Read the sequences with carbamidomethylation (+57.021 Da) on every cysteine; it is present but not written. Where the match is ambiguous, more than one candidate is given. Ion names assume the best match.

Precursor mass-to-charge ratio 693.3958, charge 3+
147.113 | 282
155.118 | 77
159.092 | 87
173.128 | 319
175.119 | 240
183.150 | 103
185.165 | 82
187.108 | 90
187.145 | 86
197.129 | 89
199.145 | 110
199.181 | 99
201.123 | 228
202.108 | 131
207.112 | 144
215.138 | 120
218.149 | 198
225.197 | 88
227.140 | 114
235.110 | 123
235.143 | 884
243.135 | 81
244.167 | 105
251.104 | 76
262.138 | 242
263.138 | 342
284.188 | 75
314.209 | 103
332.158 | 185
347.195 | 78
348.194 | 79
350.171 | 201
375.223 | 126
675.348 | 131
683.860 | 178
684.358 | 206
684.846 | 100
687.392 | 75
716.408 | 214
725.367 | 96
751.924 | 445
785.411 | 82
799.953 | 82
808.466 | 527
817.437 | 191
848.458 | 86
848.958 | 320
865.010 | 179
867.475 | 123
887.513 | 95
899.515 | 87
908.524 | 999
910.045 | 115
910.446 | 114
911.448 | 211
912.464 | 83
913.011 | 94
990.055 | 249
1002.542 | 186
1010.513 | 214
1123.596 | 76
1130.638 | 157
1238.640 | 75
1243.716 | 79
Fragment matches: [(147.113, "y1"), (218.149, "y2"), (347.195, "y3"), (887.513, "y8"), (1002.542, "y9"), (1130.638, "y10"), (1243.716, "y11"), (716.408, "y13^2"), (751.924, "y14^2"), (808.466, "y15^2"), (865.010, "y16^2"), (908.524, "y17^2"), (990.055, "y18^2"), (263.138, "b2"), (350.171, "b3"), (201.123, "y2-NH3"), (799.953, "y15-NH3^2"), (899.515, "y17-H2O^2"), (332.158, "b3-H2O"), (817.437, "b8-H2O"), (235.143, "a2"), (687.392, "precursor-H2O^3"), (187.145, "internal-TL-CO"), (197.129, "internal-TL-H2O"), (215.138, "internal-TL"), (243.135, "internal-LE"), (251.104, "internal-YS"), (314.209, "internal-SIL")]
Best candidate: VYSILASTLKDEGKLLEAK 99%
Molecular formula: C94H160N22O30
Monoisotopic mass: 2077.1671 Da
Error: -0.7 ppm
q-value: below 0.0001
Order taken from the database: S7-T8, E12-L16

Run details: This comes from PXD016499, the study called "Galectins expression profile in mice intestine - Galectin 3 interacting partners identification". The sample comes from Mus musculus. The sample: strain: C57BL/6; material: jejunum enterocytes. The enzyme used for digestion was trypsin. The peptide ions were fragmented by HCD.